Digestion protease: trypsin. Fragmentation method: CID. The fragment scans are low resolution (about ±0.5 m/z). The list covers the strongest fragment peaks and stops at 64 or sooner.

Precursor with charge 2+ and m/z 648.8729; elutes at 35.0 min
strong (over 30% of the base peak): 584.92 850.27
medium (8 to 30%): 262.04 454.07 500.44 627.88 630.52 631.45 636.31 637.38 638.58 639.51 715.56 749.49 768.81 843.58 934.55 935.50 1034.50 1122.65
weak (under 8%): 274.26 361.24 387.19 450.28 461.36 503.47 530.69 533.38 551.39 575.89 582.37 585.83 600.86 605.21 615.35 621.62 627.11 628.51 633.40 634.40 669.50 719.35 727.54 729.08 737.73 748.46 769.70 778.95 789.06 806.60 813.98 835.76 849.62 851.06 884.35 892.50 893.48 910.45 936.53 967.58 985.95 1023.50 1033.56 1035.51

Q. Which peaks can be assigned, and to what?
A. 274.26 y2, 387.19 y3, 454.07 b5, 500.44 y4, 582.37 b6, 584.92 y11^2, 628.51 y6, 669.50 b7, 715.56 y7, 843.58 y8, 892.50 b10-H2O, 910.45 b10, 1023.50 b11, 1122.65 b12

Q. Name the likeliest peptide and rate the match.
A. GAPDLQSGALIVR 0.99

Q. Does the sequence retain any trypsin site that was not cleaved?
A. The peptide contains none.

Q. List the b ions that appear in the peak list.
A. b5, b6, b7, b10, b11 and b12.